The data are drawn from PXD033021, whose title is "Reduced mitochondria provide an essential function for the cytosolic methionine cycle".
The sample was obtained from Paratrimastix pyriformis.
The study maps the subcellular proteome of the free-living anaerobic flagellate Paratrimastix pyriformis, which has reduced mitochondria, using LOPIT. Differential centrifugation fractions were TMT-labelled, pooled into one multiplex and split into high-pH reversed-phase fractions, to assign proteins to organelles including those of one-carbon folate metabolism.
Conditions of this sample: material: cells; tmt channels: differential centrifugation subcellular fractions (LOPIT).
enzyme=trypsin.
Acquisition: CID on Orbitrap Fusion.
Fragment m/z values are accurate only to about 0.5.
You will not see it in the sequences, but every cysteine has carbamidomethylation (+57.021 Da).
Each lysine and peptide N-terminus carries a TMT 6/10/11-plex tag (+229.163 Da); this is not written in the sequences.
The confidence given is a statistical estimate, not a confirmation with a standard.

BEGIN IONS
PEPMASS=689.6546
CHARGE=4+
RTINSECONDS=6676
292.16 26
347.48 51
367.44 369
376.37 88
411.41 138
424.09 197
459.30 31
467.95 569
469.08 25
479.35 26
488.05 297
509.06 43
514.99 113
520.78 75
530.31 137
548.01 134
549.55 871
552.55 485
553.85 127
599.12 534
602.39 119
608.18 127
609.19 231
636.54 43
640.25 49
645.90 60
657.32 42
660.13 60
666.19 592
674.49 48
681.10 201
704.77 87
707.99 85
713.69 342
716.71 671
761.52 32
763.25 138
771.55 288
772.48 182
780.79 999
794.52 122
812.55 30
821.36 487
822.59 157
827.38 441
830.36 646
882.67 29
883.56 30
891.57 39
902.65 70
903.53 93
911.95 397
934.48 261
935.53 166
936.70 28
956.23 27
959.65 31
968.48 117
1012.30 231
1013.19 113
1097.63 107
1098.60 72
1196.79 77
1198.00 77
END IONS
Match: QTAYQLYVQTNLEQIKK, firm
Matched intensity: 76%; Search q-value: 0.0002; Neutral mass: 2754.589 Da
Marked peaks: {"y2²⁺": 367.44, "y1": 376.37, "b5²⁺": 411.41, "y3²⁺": 424.09, "b2": 459.30, "b6²⁺": 467.95, "y4²⁺": 488.05, "y9³⁺": 520.78, "b3": 530.31, "y5²⁺": 552.55, "y10³⁺": 553.85, "b8²⁺": 599.12, "y11³⁺": 608.18, "y6²⁺": 609.19, "y12³⁺": 645.90, "y7²⁺": 666.19, "b10²⁺": 713.69, "y8²⁺": 716.71, "b11-H2O²⁺": 761.52, "y9-H2O²⁺": 771.55, "y9²⁺": 780.79, "b5": 821.36, "b12²⁺": 827.38, "y10²⁺": 830.36, "b13-H2O²⁺": 882.67, "b13²⁺": 891.57, "y11-H2O²⁺": 902.65, "y11²⁺": 911.95, "b6": 934.48, "b6 M+1": 935.53, "y12²⁺": 968.48, "b15²⁺": 1012.30, "b7": 1097.63, "b7 M+1": 1098.60, "b8": 1196.79}